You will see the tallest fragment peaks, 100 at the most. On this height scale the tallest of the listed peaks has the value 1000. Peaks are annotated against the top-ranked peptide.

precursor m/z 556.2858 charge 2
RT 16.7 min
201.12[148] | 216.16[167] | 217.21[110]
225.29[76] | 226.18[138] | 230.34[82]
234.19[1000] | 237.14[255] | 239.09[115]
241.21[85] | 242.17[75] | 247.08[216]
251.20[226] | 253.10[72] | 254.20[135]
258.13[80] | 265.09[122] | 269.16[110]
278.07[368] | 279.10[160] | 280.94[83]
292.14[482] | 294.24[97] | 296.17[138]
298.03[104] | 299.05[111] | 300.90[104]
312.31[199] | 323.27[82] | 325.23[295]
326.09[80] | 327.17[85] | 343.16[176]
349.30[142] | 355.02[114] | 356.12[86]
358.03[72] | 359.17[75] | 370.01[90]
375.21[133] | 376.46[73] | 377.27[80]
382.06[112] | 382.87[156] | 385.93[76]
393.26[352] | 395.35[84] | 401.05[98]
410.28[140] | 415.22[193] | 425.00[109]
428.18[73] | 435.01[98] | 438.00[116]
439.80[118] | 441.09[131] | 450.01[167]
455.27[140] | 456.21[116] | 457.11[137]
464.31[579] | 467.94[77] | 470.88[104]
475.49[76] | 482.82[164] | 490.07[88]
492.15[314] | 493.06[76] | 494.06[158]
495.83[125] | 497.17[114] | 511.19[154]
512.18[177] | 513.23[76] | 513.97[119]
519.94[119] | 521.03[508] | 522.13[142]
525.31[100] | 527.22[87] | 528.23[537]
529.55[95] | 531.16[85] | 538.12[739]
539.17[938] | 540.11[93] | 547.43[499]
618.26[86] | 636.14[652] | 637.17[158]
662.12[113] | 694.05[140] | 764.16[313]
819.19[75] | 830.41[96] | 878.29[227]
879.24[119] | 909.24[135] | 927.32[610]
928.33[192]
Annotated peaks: 234.19 (y2 +SK), 450.01 (y4 +TD), 636.14 (y6 +GE), 764.16 (y7 +K), 927.32 (y8 +Y), 464.31 (y8(2+)), 521.03 (y9(2+) +I), 662.12 (b6), 878.29 (b8 +TD), 547.43 (p-H2O(2+)), 637.17 (y6 iso1), 879.24 (b8 iso1), 928.33 (y8 iso1)
Ranking:
1. AIYKGETDSK, high, 99%
Modified residues: none
Error: +1.2 ppm
Matched intensity: 28%
Bond coverage: 6 of 9
Organism: Bacillus subtilis
Order not shown by the fragments: G5-E6, T7-D8, S9-K10

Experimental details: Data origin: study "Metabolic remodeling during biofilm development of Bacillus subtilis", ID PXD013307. Sample source (organism): Bacillus subtilis subsp. subtilis NCIB 3610 = ATCC 6051 = DSM 10. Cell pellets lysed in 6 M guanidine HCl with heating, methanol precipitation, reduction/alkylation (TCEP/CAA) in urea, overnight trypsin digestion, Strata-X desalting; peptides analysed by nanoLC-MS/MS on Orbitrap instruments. Sample conditions: strain: NCIB 3610; material: pellicle biofilm cells; time: 28 h. Proteolysis was carried out with trypsin. Fragmentation type: HCD. Fragment masses are of low resolution, good to about 0.5 m/z.